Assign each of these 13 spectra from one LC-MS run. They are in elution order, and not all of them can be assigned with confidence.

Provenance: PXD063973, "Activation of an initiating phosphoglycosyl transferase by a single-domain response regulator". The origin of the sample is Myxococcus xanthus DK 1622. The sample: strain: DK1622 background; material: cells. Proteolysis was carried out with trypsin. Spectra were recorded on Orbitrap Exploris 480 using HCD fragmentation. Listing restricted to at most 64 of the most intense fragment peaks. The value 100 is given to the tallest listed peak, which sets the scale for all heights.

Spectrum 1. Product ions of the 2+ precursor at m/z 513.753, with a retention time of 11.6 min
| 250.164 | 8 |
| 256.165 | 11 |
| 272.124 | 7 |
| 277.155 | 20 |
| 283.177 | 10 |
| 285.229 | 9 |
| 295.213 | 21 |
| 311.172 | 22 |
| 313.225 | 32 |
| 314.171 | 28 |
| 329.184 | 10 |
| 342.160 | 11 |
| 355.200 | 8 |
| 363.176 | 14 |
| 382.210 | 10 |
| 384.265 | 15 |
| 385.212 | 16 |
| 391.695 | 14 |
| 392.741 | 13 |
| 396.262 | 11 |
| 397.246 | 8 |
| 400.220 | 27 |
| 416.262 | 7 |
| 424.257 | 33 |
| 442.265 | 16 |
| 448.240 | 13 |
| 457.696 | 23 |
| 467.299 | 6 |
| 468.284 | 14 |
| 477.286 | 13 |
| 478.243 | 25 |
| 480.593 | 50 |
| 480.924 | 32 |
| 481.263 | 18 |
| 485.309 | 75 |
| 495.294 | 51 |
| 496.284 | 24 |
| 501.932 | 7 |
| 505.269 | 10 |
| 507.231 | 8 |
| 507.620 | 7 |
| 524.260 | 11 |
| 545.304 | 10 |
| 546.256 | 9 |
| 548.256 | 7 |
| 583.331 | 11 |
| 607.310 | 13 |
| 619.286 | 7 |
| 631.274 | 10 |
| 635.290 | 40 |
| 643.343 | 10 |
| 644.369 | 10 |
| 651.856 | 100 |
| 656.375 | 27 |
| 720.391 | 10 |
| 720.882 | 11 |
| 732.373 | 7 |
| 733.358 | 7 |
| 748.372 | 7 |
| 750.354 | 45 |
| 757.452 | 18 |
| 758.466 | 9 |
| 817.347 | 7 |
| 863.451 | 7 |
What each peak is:
277.155  b_2
363.176  y_3-H2O
478.243  y_4
750.354  y_7
863.451  y_8
Sequence: YLSGQPHQP
Est. probability: 0.55
Other candidates: another sequence or form, 0.45

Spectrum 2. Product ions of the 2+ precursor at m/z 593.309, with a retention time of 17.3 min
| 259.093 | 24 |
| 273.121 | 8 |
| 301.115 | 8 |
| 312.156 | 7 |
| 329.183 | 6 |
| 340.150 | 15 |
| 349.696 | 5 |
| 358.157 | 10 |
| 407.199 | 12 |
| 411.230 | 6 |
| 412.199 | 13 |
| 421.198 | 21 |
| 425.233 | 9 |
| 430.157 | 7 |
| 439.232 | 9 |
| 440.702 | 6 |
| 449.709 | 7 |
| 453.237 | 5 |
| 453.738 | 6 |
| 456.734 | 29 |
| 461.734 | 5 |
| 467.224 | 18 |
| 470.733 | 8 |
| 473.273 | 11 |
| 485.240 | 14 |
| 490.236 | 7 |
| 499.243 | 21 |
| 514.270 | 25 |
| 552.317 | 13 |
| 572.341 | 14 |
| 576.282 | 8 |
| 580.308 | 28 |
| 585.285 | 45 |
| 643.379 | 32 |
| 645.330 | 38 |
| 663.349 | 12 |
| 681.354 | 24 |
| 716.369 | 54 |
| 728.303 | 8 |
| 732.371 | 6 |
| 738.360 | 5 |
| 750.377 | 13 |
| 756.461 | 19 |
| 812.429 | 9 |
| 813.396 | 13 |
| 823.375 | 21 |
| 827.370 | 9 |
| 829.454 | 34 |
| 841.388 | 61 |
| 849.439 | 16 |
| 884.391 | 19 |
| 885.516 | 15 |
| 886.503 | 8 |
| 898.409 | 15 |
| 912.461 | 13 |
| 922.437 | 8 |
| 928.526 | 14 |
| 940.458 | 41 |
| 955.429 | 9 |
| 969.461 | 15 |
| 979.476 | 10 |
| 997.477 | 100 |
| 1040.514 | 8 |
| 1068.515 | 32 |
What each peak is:
273.121  a_4
301.115  b_4
430.157  b_5
473.273  y_4
572.341  y_5
643.379  y_6
756.461  y_7
Sequence: N[+0.9840]GGAELAVTQPK
Est. probability: 0.85
Other candidates: another sequence or form, 0.15

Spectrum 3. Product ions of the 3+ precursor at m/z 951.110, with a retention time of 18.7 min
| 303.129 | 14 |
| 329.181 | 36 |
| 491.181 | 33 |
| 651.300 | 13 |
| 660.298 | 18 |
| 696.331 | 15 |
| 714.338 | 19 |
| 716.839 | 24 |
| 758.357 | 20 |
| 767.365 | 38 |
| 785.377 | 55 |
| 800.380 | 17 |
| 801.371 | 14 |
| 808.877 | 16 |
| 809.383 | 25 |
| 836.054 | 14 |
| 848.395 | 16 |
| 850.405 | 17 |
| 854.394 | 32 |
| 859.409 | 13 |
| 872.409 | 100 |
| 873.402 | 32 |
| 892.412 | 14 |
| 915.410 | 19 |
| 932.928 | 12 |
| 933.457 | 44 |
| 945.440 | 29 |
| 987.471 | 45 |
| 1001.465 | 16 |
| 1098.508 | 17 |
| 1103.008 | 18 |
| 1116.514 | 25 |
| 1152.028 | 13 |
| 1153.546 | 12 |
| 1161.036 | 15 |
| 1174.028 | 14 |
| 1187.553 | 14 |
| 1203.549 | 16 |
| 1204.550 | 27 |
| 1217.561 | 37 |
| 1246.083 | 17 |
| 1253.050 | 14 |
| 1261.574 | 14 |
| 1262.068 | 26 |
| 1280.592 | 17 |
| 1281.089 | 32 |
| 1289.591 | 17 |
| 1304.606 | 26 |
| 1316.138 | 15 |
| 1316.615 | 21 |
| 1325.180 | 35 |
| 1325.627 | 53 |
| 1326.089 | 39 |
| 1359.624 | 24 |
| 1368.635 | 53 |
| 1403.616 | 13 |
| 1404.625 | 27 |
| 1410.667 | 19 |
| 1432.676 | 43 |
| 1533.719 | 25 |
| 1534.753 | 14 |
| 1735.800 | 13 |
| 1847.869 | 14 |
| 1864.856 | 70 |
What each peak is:
303.129  int(GSAS)
329.181  b_3
651.300  y_13-NH3 2+
716.839  b_14 2+
758.357  b_15-H2O 2+
767.365  b_15 2+
808.877  b_16-H2O 2+
809.383  b_16-NH3 2+
859.409  b_17-H2O 2+
872.409  y_9-H2O
873.402  y_9-NH3
932.928  b_18 2+
945.440  precursor-NH3 3+
987.471  y_10
1098.508  y_11-H2O
1103.008  b_21 2+
1116.514  y_11
1153.546  b_22 2+
1204.550  y_24-H2O 2+
1217.561  y_12
1246.083  b_24 2+
1253.050  y_25-H2O 2+
1262.068  y_25 2+
1280.592  b_25-H2O 2+
1281.089  b_25-NH3 2+
1289.591  b_25 2+
1304.606  b_12
1316.615  b_26-NH3 2+
1359.624  b_27-H2O 2+
1368.635  b_27 2+
1432.676  b_14
1533.719  b_15
1735.800  b_17
1864.856  b_18
Sequence: TLNPDPLHASEEGATTTEPKDTQGSASP
Est. probability: 0.90

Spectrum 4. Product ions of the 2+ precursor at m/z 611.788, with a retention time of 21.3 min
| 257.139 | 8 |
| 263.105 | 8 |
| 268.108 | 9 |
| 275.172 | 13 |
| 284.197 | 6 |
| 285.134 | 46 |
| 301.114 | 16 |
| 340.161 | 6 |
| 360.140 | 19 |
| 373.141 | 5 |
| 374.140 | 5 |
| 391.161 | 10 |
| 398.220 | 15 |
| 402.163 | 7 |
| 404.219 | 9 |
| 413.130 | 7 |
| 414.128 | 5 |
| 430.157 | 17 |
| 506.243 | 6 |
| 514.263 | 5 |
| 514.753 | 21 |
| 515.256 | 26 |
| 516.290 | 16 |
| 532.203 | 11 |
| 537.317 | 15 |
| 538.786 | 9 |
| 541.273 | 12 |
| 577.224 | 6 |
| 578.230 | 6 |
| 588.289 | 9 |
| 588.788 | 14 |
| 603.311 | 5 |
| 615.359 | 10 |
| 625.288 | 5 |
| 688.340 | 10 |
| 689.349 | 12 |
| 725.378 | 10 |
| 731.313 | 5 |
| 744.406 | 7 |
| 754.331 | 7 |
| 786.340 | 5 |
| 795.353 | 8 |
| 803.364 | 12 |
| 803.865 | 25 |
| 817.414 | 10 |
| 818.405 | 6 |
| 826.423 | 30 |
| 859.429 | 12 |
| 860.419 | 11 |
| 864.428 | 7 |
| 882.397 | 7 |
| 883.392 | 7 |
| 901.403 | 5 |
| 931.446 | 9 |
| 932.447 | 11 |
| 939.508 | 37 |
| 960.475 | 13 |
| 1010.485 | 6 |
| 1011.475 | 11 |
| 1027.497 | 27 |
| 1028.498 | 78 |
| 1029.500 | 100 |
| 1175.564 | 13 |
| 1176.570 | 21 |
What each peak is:
263.105  b_2
516.290  y_5
615.359  y_6
744.406  y_7
859.429  y_8
960.475  y_9
Sequence: DFTDEVAQAAR
Est. probability: 0.90

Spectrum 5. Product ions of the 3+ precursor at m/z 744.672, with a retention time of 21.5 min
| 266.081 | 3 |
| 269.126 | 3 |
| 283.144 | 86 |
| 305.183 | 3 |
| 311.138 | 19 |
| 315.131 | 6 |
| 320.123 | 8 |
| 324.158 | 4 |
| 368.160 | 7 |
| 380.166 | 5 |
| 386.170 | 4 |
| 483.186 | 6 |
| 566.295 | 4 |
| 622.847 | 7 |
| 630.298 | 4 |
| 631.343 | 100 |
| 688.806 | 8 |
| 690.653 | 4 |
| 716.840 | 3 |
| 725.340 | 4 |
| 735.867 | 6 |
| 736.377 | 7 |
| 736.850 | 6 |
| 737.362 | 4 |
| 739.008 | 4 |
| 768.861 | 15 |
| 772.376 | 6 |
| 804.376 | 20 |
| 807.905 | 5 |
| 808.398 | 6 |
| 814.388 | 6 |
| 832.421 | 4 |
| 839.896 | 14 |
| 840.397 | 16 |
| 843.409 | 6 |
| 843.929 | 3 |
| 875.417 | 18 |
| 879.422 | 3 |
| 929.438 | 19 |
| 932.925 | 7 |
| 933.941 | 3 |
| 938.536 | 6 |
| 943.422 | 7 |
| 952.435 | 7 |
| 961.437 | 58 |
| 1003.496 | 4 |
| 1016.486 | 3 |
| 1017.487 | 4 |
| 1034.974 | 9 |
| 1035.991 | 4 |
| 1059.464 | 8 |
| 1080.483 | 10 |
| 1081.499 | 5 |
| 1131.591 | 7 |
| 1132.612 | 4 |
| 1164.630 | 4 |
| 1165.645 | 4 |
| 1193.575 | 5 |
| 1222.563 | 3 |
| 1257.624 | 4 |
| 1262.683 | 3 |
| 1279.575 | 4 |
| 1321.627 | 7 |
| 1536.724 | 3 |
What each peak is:
283.144  a_2
305.183  y_3
311.138  b_2
315.131  int(GDAA)
320.123  int(FGD)
368.160  b_3
483.186  b_4
716.840  y_13-NH3 2+
725.340  y_13 2+
739.008  precursor-NH3 3+
768.861  y_14 2+
772.376  y_15-CH4SO 2+
804.376  y_15 2+
814.388  y_7
839.896  y_16 2+
840.397  y_16 2+ M+1
875.417  y_17 2+
879.422  y_8-CH4SO
929.438  y_19-CH4SO 2+
932.925  y_18 2+
943.422  y_8
952.435  y_19-H2O 2+
961.437  y_19 2+
1016.486  y_9-CH4SO
1017.487  y_9-CH4SO M+1
1034.974  y_20 2+
1080.483  y_9
1193.575  y_10
1257.624  y_12-CH4SO
1321.627  y_12
1536.724  y_14
Sequence: YFGDAAASQGALHETFNM[+15.9949]ASK
Est. probability: 0.99

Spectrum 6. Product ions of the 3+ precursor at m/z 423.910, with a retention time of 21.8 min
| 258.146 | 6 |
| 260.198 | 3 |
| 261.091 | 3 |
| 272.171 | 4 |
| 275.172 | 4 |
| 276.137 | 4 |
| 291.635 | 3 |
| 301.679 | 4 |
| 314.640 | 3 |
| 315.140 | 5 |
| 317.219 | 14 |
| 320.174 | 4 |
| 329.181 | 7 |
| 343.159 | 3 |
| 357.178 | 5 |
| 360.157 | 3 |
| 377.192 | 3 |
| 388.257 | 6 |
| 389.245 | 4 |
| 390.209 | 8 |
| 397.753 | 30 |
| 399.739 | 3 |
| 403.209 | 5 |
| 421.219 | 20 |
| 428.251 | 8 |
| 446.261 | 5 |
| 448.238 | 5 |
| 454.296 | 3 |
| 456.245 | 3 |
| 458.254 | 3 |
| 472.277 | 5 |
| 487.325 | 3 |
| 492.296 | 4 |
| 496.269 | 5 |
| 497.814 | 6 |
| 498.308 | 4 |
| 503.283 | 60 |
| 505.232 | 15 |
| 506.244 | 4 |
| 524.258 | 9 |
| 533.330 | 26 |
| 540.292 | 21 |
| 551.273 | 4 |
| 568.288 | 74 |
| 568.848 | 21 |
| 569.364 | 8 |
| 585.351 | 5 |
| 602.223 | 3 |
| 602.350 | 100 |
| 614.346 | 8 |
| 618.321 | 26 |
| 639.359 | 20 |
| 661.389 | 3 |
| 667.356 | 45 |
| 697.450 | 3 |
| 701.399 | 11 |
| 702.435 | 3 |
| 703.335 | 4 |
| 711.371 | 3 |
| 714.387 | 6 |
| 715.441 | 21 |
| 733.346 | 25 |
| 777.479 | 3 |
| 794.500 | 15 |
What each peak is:
260.198  y_2
276.137  b_4-NH3 2+
301.679  y_6 2+
317.219  y_3
320.174  b_2
343.159  int(VGEG)
357.178  int(GEGL)
403.209  b_3-H2O
421.219  b_3
428.251  y_4-H2O
446.261  y_4
503.283  y_5
540.292  a_4
568.288  b_4
602.350  y_6
639.359  a_5
667.356  b_5
Sequence: RYTFVVGEGLK as its M+1 isotope
Est. probability: 0.90

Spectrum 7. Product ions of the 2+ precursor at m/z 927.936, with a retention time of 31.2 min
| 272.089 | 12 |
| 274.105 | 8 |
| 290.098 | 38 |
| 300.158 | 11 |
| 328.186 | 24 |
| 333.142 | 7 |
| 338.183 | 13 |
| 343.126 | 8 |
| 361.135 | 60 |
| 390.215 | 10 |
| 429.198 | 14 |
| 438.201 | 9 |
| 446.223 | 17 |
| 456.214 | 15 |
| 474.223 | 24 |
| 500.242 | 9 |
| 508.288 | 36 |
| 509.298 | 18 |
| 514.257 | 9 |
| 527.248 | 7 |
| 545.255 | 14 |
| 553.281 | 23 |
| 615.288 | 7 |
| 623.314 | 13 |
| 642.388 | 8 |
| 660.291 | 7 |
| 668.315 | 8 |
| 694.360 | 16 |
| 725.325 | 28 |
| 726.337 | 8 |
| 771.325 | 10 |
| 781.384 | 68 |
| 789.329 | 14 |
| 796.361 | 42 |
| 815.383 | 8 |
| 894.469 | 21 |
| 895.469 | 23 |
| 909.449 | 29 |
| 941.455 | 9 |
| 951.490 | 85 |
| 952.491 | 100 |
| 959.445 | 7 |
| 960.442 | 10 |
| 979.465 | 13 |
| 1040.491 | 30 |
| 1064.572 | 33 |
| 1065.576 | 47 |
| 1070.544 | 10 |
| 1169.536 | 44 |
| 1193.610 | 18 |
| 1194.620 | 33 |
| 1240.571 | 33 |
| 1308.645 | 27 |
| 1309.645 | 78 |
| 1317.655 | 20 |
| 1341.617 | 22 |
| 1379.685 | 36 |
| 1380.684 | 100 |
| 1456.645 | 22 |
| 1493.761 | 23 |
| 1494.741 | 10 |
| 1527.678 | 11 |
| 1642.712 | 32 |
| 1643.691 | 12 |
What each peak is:
328.186  b_3
390.215  y_3
446.223  y_8-H2O 2+
514.257  b_5
553.281  y_4
668.315  y_5
725.325  y_6
796.361  y_7
815.383  b_8
909.449  y_8
1040.491  y_9
1169.536  y_10
1240.571  y_11
1341.617  y_12
1456.645  y_13
1527.678  y_14
1642.712  y_15
Sequence: LVDADTAEMIAGDYGWK
Est. probability: 0.99

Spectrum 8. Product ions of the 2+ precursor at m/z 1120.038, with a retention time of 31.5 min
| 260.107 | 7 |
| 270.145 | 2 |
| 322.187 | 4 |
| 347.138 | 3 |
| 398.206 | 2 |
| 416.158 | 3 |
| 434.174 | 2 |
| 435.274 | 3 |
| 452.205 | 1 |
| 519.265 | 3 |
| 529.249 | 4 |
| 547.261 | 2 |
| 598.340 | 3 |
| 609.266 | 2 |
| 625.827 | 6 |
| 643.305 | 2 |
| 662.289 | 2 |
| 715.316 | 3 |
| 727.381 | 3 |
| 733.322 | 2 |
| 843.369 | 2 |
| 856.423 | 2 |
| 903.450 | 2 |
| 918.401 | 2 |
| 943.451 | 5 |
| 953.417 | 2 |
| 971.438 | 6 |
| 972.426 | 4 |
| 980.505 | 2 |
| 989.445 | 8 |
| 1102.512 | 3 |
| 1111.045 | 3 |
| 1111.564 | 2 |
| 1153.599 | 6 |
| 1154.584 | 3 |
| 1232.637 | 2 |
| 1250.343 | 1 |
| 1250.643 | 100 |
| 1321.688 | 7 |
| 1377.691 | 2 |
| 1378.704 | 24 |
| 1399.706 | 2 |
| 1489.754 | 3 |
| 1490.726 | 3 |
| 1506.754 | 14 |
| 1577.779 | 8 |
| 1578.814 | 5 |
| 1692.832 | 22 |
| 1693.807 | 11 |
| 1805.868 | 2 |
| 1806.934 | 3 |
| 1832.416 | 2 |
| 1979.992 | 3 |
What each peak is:
260.107  b_2
322.187  y_2
347.138  b_3
416.158  b_4-H2O
434.174  b_4
435.274  y_3
519.265  a_5
529.249  b_5-H2O
547.261  b_5
598.340  y_4
625.827  y_10 2+
662.289  b_6
715.316  b_7-H2O
727.381  y_5
733.322  b_7
843.369  b_8-H2O
856.423  y_6
903.450  y_16 2+
918.401  b_9
943.451  y_7
971.438  b_10-H2O
972.426  b_10-NH3
989.445  b_10
1111.045  precursor-H2O 2+
1153.599  y_9
1232.637  y_10-H2O
1250.643  y_10
1321.688  y_11
1378.704  y_12
1489.754  y_13-NH3
1506.754  y_13
1577.779  y_14
1692.832  y_15
1979.992  y_18
Sequence: MQSSLN[+0.9840]AQGAPPLSEEYLFR
Est. probability: 0.99

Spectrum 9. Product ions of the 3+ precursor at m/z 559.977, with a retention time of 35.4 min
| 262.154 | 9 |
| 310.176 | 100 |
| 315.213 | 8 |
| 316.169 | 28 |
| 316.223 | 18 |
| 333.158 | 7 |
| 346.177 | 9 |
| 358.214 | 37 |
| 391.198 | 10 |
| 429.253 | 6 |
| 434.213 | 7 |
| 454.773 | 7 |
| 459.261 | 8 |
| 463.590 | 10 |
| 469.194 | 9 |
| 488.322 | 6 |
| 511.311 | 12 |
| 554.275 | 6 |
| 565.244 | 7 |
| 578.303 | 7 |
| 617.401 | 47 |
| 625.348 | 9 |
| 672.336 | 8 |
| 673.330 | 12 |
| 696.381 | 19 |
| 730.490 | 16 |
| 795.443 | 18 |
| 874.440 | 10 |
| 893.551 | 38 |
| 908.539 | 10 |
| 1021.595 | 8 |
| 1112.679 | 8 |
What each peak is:
454.773  y_8 2+
469.194  b_4-H2O
511.311  y_9 2+
625.348  y_5
696.381  y_6
795.443  y_7
908.539  y_8
1021.595  y_9
Sequence: ELEDAVLLVALEHAR
Est. probability: 0.90

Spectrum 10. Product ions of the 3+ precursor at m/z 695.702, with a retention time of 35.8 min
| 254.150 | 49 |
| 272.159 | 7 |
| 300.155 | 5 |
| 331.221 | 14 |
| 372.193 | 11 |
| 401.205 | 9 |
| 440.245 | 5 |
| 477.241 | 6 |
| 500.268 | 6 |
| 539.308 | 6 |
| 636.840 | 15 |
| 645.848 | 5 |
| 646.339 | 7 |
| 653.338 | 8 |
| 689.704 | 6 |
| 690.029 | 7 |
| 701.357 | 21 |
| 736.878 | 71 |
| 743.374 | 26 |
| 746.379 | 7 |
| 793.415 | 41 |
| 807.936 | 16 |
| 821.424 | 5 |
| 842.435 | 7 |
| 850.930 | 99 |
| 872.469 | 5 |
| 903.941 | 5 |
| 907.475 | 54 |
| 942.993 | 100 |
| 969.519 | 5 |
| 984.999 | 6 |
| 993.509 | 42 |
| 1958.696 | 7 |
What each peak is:
254.150  b_3-H2O
272.159  b_3
300.155  int(ALD)
331.221  y_2
401.205  int(TALD)
500.268  b_5
636.840  y_12 2+
689.704  precursor-H2O 3+
690.029  precursor-NH3 3+
701.357  y_13 2+
736.878  y_14 2+
793.415  y_15 2+
850.930  y_16 2+
907.475  y_17 2+
942.993  y_18 2+
984.999  y_19-NH3 2+
993.509  y_19 2+
Sequence: VTALDIAEAVAAEGQSIDRR
Est. probability: 0.90

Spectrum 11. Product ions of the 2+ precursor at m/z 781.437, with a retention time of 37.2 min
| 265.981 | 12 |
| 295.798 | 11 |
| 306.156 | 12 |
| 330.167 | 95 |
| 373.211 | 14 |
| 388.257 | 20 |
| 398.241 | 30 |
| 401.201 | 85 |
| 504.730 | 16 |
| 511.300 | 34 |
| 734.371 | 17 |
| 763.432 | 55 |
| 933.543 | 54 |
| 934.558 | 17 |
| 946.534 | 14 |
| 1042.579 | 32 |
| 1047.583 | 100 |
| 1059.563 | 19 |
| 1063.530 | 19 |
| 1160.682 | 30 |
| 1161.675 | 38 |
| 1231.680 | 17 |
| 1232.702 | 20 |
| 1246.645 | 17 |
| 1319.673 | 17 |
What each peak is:
330.167  b_3
373.211  a_4
388.257  y_3
398.241  int(INGI)
401.201  b_4
763.432  y_6
933.543  y_8
1047.583  y_9
1160.682  y_10
Sequence: TDLAINGIDFILQK as its M+1 isotope
Est. probability: 0.90

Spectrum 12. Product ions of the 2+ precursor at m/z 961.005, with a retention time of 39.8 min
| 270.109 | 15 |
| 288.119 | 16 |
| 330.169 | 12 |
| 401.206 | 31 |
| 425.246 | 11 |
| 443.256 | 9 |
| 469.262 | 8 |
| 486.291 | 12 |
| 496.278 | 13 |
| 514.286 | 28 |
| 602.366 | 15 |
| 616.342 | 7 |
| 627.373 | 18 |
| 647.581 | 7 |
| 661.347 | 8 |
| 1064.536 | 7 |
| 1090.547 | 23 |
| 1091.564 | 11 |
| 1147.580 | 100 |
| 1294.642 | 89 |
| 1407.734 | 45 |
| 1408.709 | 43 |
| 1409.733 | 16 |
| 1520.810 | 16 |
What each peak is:
270.109  b_3-H2O
288.119  b_3
330.169  int(SEL)
401.206  b_4
443.256  y_4-NH3
486.291  a_5
496.278  b_5-H2O
514.286  b_5
602.366  y_6
627.373  b_6
1090.547  y_10
1147.580  y_11
1294.642  y_12
1407.734  y_13
1520.810  y_14
Sequence: ASELLLFGEPFDAATALR
Est. probability: 0.90

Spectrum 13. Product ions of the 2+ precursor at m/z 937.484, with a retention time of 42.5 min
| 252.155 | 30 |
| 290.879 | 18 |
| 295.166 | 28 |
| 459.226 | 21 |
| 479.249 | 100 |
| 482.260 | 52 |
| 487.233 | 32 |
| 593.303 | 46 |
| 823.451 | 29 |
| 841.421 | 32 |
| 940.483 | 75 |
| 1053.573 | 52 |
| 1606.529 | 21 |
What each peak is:
295.166  y_2
459.226  b_4
479.249  y_4
482.260  int(PGDLV)
593.303  y_5
841.421  b_8
940.483  b_9
1053.573  b_10
Sequence: VMLDPGDLVIVENPSYL
Est. probability: 0.90